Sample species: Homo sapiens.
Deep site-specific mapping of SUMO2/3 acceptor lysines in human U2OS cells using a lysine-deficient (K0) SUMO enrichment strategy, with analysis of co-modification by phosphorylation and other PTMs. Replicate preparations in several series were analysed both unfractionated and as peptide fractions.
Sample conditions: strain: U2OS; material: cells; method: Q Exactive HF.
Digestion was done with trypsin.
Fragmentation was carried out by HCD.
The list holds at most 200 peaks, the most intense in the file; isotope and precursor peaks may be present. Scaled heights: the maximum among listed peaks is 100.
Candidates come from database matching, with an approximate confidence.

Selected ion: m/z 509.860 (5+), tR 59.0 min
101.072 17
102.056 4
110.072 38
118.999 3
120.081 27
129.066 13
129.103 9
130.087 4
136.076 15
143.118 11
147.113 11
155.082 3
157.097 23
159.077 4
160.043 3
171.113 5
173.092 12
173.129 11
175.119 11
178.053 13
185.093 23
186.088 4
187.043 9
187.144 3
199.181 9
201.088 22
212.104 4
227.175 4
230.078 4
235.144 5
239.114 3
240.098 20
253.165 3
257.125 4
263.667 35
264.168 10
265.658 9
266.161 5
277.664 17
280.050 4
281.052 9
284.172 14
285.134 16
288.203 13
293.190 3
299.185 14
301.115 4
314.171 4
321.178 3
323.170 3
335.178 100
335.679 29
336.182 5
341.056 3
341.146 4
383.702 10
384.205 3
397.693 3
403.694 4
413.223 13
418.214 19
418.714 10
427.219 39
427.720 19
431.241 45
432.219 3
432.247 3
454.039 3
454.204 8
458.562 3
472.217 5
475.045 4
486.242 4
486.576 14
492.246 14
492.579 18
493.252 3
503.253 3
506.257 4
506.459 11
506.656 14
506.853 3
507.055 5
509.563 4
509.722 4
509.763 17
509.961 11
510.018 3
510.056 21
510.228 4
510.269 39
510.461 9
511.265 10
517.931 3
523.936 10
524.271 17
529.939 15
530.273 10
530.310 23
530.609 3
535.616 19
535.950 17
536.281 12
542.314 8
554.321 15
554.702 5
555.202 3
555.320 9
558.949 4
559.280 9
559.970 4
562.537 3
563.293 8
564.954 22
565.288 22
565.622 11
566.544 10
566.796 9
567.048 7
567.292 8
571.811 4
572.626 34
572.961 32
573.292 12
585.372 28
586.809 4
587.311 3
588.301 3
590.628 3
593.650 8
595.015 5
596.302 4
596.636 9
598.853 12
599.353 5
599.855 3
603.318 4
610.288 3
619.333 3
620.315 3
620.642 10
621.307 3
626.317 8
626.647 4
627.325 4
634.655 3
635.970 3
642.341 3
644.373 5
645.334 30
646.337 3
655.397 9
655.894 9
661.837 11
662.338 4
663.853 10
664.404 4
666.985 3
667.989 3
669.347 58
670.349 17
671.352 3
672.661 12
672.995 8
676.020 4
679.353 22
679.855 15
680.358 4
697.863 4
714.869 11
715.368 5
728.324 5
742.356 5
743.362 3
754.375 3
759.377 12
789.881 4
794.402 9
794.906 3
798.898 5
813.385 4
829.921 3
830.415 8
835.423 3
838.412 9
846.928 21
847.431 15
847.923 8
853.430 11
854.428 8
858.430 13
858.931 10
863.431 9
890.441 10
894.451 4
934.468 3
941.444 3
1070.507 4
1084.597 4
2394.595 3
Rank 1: IRFHDPSPAQSHTLQANDVFHK
Match probability: 99%
Alternatives: none in contention
Chemical formula: C113H169N35O33; Calculated mass: 2544.2622 Da; Matched intensity: 55%; Cleavages seen: 14 of 21; Order not shown by the fragments: I1-H4, P8-H12
Assignments:
- y1, 147.113
- y2, 284.172
- y3, 431.241
- y4, 530.310
- y4 2+, 265.658
- y5, 645.334
- y5 2+, 323.170
- y6, 759.377
- y7, 830.415
- y10 2+, 586.809
- y15 2+, 846.928
- y15 3+, 564.954
- y16 2+, 890.441
- y17 3+, 626.317
- b4, 554.321
- b4 2+, 277.664
- b5, 669.347
- b5 2+, 335.178
- b6 2+, 383.702
- b7, 853.430
- b7 2+, 427.219
- b12 3+, 458.562
- b13 3+, 492.246
- b14 2+, 794.402
- b14 3+, 529.939
- b15 2+, 858.430
- b15 3+, 572.626
- b16 3+, 596.302
- b18 3+, 672.661
- y1-H2O, 129.103
- y1-NH3, 130.087
- y2-H2O, 266.161
- y5-H2O 2+, 314.171
- y6-NH3, 742.356
- y7-NH3, 813.385
- y8-NH3, 941.444
- y13-NH3 2+, 754.375
- y14-NH3 2+, 789.881
- y15-NH3 2+, 838.412
- b2-NH3, 253.165
- b7-H2O, 835.423
- b7-H2O 2+, 418.214
- b11-NH3 2+, 610.288
- parent-H2O 5+, 506.257
- parent-NH3 5+, 506.459
- PS-CO internal, 157.097
- PS internal, 185.093
- AN internal, 186.088
- ND internal, 230.078
- HT internal, 239.114
- FH internal, 285.134
- AND internal, 301.115
- VFH internal, 384.205
- QSHT internal, 454.204
- immonium Q, 101.072
- immonium H, 110.072
- immonium F, 120.081
- b5 2+ isotope, 335.679
- b5 2+ 2nd isotope, 336.182
- b7-H2O 2+ isotope, 418.714
- b7 2+ isotope, 427.720
- y3 isotope, 432.247
- b13 3+ isotope, 492.579
- parent-NH3 5+ isotope, 506.656
- parent-NH3 5+ 2nd isotope, 506.853
- parent-NH3 5+ 3rd isotope, 507.055
- b14 3+ isotope, 530.273
- b14 3+ 2nd isotope, 530.609
- b4 isotope, 555.320
- y15 3+ isotope, 565.288
- y15 3+ 2nd isotope, 565.622
- b15 3+ isotope, 572.961
- b15 3+ 2nd isotope, 573.292
- y10 2+ isotope, 587.311
- y17 3+ isotope, 626.647
- y5 isotope, 646.337
- b5 isotope, 670.349
- b5 2nd isotope, 671.352
- b18 3+ isotope, 672.995
- y6-NH3 isotope, 743.362
- b14 2+ isotope, 794.906
- y15 2+ isotope, 847.431
- b7 isotope, 854.428
- b15 2+ isotope, 858.931